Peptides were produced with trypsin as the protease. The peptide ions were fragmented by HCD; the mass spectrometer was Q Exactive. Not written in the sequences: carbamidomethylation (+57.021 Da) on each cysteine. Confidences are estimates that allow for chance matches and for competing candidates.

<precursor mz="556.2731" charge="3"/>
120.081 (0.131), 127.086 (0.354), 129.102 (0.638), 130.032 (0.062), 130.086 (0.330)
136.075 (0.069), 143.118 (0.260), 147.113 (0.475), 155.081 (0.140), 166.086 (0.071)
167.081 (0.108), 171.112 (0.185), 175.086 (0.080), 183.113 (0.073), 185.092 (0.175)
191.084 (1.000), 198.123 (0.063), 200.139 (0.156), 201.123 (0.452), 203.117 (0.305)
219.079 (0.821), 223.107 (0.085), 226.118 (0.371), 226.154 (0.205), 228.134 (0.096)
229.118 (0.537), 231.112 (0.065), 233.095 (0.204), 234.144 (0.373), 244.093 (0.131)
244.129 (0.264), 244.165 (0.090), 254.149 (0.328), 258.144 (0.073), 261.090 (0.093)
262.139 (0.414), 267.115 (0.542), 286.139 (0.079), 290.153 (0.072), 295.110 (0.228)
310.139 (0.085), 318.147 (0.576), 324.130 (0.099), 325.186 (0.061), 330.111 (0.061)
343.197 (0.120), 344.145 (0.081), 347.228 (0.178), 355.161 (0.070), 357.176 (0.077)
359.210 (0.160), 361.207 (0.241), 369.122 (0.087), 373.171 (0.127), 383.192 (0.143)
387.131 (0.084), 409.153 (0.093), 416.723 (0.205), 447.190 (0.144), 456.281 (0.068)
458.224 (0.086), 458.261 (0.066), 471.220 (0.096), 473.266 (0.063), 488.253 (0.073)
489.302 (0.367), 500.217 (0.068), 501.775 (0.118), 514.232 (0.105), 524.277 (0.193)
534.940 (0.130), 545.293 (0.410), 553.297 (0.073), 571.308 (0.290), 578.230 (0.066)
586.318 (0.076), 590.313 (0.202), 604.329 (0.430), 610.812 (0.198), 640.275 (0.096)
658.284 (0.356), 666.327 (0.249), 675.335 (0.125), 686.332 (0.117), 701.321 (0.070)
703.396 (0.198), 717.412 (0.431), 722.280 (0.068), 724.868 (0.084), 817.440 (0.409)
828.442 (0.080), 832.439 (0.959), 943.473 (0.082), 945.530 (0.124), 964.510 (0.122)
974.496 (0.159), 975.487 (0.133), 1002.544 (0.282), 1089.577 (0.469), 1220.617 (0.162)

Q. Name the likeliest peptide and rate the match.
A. M(+15.99)AVEMSGLDLDKVDK
Assignment confidence: 0.99

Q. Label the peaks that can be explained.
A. a2 at 191.084 | y7 at 832.439 | b2 at 219.079 | y1-H2O at 129.102 | b3 at 318.147 | VE internal at 229.118 | y1 at 147.113 | y10 at 1089.577 | VE-CO internal at 201.123 | y6 at 717.412 | y5 at 604.329 | y2 at 262.139 | y10 2+ at 545.293 | y4 at 489.302 | b7-CH4SO at 658.284 | y1-NH3 at 130.086 | b3-CH4SO at 254.149 | y9 at 1002.544 | y2-H2O at 244.129 | AV-CO internal at 143.118 | y12-H2O 2+ at 666.327 | y3 at 361.207 | y7 2+ at 416.723 | EM-CO internal at 233.095 | y11 2+ at 610.812 | AV internal at 171.112 | y11 at 1220.617 | y6 2+ at 359.210 | b4 at 447.190 | b4-CH4SO at 383.192 | b2-CH4SO at 155.081 | prec-CH4SO 3+ at 534.940 | SGLD internal at 373.171 | y12 2+ at 675.335 | y8 at 945.530 | y3-H2O at 343.197 | y9 2+ at 501.775 | b5-CH4SO at 514.232 | EM internal at 261.090 | DKVD internal at 458.224 | y13 2+ at 724.868 | DLD internal at 344.145 | GLD internal at 286.139 | y5-H2O at 586.318 | SGL internal at 258.144 | a3 at 290.153 | LDKV internal at 456.281 | b7 at 722.280 | b5 at 578.230 | y8 2+ at 473.266

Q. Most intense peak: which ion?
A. m/z 191.084 corresponds to a2, i.e. the first 2 residues (MA), charge 1+, minus CO.

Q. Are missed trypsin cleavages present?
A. 1 missed, following K12.